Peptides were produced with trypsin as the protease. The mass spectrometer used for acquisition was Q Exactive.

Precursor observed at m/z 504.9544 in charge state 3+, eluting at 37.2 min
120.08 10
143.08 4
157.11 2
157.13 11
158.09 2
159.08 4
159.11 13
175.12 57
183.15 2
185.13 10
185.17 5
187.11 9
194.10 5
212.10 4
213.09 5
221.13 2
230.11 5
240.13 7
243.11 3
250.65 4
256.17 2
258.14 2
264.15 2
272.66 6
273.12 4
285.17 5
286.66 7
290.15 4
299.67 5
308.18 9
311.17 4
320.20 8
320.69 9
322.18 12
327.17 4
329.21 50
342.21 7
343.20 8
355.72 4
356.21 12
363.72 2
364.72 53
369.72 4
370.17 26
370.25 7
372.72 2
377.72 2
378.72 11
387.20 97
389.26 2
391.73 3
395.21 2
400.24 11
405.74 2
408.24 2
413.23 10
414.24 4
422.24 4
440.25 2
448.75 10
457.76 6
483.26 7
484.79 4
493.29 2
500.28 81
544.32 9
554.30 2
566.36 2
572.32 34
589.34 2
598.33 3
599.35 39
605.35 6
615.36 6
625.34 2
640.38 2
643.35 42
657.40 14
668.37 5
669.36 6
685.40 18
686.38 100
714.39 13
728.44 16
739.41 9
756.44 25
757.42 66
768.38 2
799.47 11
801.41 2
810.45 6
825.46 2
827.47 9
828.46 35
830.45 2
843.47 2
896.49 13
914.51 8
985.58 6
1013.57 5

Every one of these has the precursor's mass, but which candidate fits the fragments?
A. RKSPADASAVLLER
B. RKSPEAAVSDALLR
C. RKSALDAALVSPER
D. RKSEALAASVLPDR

Answer: D, RKSEALAASVLPDR. Match counts for b and y ions: 2 for A, 4 for B, 2 for C and 21 for D.

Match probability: 99%
Matched peaks: internal AA = 143.08, y1-H2O = 157.11, internal AL-CO = 157.13, y1-NH3 = 158.09, internal AS = 159.08, internal SV-CO = 159.11, y1 = 175.12, internal AL = 185.13, internal SV = 187.11, y3++ = 194.10, internal AAS-H2O = 212.10, internal PD = 213.09, internal AAS = 230.11, internal ASV-H2O = 240.13, y4++ = 250.65, internal ALA = 256.17, internal ASV = 258.14, y2-NH3 = 273.12, b5++ = 286.66, y2 = 290.15, b6++ = 343.20, b7-H2O++ = 369.72, y3-NH3 = 370.17, b7++ = 378.72, y3 = 387.20, b8++ = 414.24, b9-H2O++ = 448.75, b9++ = 457.76, y4 = 500.28, a5 = 544.32, b5-H2O = 554.30, b5 = 572.32, y5 = 599.35, a6 = 657.40, b6-NH3 = 668.37, y6-NH3 = 669.36, b6 = 685.40, y6 = 686.38, a7 = 728.44, b7-NH3 = 739.41, b7 = 756.44, y7 = 757.42, a8 = 799.47, b8-NH3 = 810.45, b8 = 827.47, y8 = 828.46, b9-H2O = 896.49, b9 = 914.51, a10 = 985.58, b10 = 1013.57